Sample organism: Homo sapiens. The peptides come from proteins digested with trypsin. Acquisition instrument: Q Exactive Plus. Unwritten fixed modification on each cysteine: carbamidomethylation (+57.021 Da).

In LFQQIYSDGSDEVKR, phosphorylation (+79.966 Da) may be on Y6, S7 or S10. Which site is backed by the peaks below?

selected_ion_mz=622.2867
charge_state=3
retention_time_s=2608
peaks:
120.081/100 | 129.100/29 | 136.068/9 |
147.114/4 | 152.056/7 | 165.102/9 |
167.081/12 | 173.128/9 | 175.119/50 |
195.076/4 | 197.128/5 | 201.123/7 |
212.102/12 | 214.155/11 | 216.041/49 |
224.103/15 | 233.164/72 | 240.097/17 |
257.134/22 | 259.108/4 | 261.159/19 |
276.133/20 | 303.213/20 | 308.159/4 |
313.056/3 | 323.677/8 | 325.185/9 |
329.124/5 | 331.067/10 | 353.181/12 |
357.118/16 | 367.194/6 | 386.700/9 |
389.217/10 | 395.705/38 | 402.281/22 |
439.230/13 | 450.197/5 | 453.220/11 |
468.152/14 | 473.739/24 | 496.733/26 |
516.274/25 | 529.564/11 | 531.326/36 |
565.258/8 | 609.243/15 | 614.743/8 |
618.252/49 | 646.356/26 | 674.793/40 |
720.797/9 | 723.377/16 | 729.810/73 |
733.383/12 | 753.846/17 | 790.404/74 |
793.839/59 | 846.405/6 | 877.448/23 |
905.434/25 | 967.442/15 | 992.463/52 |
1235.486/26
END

The ion evidence from y9++ at 496.733 and y9 at 992.463 matches a modified Y6 and not a modification on S7. Putting the modification on Y6 matches y7++ at 395.705, y7 at 790.404 and y9 at 992.463; putting it on S10 does not. LFQQIY[Phospho]SDGSDEVKR, modified at Y6.

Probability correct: 99%
What each peak is:
* 175.119 = y1
* 303.213 = y2
* 402.281 = y3
* 531.326 = y4
* 646.356 = y5
* 323.677 = y5++
* 733.383 = y6
* 367.194 = y6++
* 790.404 = y7
* 395.705 = y7++
* 905.434 = y8
* 453.220 = y8++
* 992.463 = y9
* 496.733 = y9++
* 1235.486 = y10
* 618.252 = y10++
* 674.793 = y11++
* 261.159 = b2
* 389.217 = b3
* 386.700 = y7-H2O++
* 609.243 = y10-H2O++
* 729.810 = y12-H2O++
* 793.839 = y13-H2O++
* 233.164 = a2
* 276.133 = internal FQ
* 313.056 = internal Y[Phospho]S-H2O
* 329.124 = internal IY[Phospho]-CO
* 331.067 = internal Y[Phospho]S
* 357.118 = internal IY[Phospho]
* 120.081 = Imm-F
* 216.041 = Imm-Y(ph)